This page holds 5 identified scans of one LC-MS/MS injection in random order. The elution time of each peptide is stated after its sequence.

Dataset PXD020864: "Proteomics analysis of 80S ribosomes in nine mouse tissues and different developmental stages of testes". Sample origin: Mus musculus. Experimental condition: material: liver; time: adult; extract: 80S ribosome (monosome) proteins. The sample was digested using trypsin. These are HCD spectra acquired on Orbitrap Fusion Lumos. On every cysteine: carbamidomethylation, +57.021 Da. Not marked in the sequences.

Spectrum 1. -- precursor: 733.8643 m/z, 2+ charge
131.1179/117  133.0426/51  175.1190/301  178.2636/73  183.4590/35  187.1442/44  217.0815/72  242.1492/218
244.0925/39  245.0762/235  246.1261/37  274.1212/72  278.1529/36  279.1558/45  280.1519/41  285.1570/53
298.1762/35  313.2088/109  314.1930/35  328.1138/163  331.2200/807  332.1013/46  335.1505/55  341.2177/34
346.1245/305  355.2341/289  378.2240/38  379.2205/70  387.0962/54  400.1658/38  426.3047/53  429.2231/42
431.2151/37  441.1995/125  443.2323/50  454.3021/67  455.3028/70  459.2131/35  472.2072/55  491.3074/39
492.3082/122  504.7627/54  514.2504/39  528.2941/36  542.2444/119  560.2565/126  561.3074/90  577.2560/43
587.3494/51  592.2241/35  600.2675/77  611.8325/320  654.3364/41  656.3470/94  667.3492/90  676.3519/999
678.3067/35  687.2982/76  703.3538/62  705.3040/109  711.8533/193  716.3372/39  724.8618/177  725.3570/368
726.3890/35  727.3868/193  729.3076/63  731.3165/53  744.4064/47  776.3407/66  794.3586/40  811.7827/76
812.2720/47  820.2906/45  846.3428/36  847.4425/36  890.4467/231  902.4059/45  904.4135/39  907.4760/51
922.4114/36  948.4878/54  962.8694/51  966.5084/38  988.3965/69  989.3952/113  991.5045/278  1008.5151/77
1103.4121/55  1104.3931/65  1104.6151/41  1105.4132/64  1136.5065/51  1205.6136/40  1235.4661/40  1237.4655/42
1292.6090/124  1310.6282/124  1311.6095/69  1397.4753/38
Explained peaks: y(1) = 175.1190, a(2) = 217.0815, b(2) = 245.0762, y(2)-H2O = 313.2088, y(2)-NH3 = 314.1930, b(3)-H2O = 328.1138, y(2) = 331.2200, b(3) = 346.1245, y(3)-NH3 = 429.2231, a(4) = 431.2151, b(4)-H2O = 441.1995, b(4) = 459.2131, y(8)++ = 504.7627, y(4)-NH3 = 528.2941, b(5)-H2O = 542.2444, b(5) = 560.2565, y(9)++ = 561.3074, y(10)++ = 611.8325, y(5)-NH3 = 656.3470, y(11)-H2O++ = 667.3492, y(11)++ = 676.3519, b(6)-H2O = 705.3040, precursor-H2O++ = 724.8618, precursor-NH3++ = 725.3570, y(6)-NH3 = 727.3868, y(6) = 744.4064, b(7)-H2O = 776.3407, b(7) = 794.3586, y(7)-NH3 = 890.4467, b(8)-H2O = 904.4135, y(7) = 907.4760, b(8) = 922.4114, y(8)-NH3 = 991.5045, y(8) = 1008.5151, b(10) = 1136.5065, y(10)-NH3 = 1205.6136, b(11) = 1292.6090
What it could be: {"DETLTYAQVDRR": "99%"}
Looks chimeric with: LCNGIQDCMDGSDEGAHCR (3+), giving b(2) = 274.1212, y(2) = 335.1505, y(3) = 472.2072, y(5) = 600.2675, y(6) = 729.3076, y(9) = 988.3965, y(10) = 1103.4121
tR = 34.2 min

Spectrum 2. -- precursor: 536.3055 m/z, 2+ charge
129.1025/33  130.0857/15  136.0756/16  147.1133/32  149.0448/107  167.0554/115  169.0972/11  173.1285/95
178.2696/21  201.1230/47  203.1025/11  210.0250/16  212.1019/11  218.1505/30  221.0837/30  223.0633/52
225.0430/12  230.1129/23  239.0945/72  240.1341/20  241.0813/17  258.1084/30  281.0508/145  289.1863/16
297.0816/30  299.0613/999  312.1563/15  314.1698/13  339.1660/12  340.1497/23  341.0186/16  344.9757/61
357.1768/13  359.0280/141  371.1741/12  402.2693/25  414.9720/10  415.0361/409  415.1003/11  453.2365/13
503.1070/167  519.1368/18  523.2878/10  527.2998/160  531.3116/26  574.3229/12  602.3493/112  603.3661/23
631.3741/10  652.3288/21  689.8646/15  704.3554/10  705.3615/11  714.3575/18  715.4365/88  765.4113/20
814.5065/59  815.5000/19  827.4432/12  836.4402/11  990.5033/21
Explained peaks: y(1)-H2O = 129.1025, y(1)-NH3 = 130.0857, y(1) = 147.1133, y(2)-NH3 = 201.1230, y(2) = 218.1505, a(2) = 230.1129, b(2)-NH3 = 241.0813, b(2) = 258.1084, y(3) = 289.1863, internal LAE = 314.1698, b(3)-H2O = 339.1660, b(3)-NH3 = 340.1497, b(3) = 357.1768, y(4) = 402.2693, b(4)-NH3 = 453.2365, b(5)-H2O = 523.2878, precursor-H2O++ = 527.2998, y(5) = 531.3116, y(6) = 602.3493, b(6)-H2O = 652.3288, y(7) = 715.4365, b(7)-H2O = 765.4113, y(8) = 814.5065, b(8)-H2O = 836.4402
What it could be: {"QEVLAELAAK": "99%"}
tR = 48.7 min

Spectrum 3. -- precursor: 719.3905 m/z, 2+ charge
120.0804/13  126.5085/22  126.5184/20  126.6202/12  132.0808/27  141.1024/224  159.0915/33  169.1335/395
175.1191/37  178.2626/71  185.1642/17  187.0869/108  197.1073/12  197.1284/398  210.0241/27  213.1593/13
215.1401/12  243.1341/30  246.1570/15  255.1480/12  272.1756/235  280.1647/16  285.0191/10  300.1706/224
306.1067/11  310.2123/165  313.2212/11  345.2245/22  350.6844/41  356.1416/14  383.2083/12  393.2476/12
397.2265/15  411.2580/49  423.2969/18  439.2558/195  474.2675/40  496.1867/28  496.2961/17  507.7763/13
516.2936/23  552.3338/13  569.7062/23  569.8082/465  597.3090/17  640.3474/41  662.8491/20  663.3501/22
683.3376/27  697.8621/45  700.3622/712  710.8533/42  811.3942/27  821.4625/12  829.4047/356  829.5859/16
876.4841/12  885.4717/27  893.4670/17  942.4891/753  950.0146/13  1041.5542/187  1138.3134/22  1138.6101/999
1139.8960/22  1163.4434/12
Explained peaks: imm W = 159.0915, internal PV-CO = 169.1335, y(1) = 175.1191, internal VL-CO = 185.1642, internal PV = 197.1284, internal VL = 213.1593, internal LE-CO = 215.1401, internal LE = 243.1341, y(2) = 246.1570, a(2) = 272.1756, b(2) = 300.1706, internal PVL = 310.2123, y(3) = 345.2245, y(6)++ = 350.6844, internal WPV = 383.2083, b(3) = 397.2265, internal PVLE = 439.2558, y(4) = 474.2675, b(4) = 496.2961, y(10)++ = 569.8082, y(11)++ = 662.8491, y(11)++ isotope = 663.3501, y(6)-NH3 = 683.3376, y(6) = 700.3622, y(7)-H2O = 811.3942, y(7) = 829.4047, y(8) = 942.4891, y(9) = 1041.5542, y(10) = 1138.6101
What it could be: {"LWPVLEPEEVAR": "99%"}
tR = 70.8 min

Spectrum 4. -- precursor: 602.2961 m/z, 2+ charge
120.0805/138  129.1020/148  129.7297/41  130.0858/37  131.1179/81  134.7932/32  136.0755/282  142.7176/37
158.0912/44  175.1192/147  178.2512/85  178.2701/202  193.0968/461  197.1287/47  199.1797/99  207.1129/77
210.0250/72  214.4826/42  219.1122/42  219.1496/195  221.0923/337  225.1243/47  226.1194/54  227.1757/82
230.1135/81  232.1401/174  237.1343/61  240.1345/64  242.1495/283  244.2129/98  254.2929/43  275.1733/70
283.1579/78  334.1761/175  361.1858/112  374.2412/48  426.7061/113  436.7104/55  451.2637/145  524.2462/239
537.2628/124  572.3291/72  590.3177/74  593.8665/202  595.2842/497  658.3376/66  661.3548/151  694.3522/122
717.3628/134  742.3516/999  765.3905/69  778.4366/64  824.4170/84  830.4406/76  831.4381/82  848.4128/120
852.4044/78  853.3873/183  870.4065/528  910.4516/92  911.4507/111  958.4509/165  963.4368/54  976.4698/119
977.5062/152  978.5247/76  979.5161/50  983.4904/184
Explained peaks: imm F = 120.0805, imm Y = 136.0755, y(1)-NH3 = 158.0912, y(1) = 175.1192, a(2) = 193.0968, internal FA = 219.1122, b(2) = 221.0923, y(2) = 232.1401, internal LQ = 242.1495, b(3) = 334.1761, y(3) = 361.1858, y(7)-H2O++ = 426.7061, y(4) = 524.2462, y(5) = 595.2842, y(6) = 742.3516, y(7)-H2O = 852.4044, y(7)-NH3 = 853.3873, y(7) = 870.4065, y(8) = 983.4904
What it could be: {"GYLQFAYEGR": "90%"}
Looks chimeric with: HVSIQEAESYAESVGAK (3+), giving b(2) = 237.1343, y(3) = 275.1733, y(4) = 374.2412, y(6) = 590.3177, y(7) = 661.3548, b(6) = 694.3522, b(7) = 765.3905, y(8) = 824.4170, y(9) = 911.4507
tR = 59.6 min

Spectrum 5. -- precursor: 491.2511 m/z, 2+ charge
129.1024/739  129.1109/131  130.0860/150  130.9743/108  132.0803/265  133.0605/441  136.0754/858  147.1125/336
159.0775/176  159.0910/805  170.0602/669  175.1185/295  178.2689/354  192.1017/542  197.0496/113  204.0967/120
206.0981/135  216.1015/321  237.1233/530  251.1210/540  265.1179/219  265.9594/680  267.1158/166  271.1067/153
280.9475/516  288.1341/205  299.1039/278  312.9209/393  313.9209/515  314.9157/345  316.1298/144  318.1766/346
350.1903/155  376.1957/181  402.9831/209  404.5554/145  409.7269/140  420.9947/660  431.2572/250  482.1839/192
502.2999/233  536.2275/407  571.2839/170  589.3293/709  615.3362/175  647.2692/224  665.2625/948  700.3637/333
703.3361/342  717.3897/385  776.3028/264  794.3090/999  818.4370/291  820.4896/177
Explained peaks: y(1)-H2O = 129.1024, y(1)-NH3 = 130.0860, imm Y = 136.0754, y(1) = 147.1125, a(2) = 237.1233, b(2) = 265.1179, y(3) = 318.1766, y(7)-H2O++ = 350.1903, y(8)++ = 409.7269, y(4) = 431.2572, y(5) = 502.2999, y(6) = 589.3293, y(7)-NH3 = 700.3637, y(7) = 717.3897, y(8) = 818.4370
What it could be: {"YTQSALNGK": "99%"}
Looks chimeric with: WEECSNR (2+), giving y(1) = 175.1185, b(2) = 316.1298, y(3) = 376.1957, y(4) = 536.2275, y(5) = 665.2625, y(6) = 794.3090
tR = 13.0 min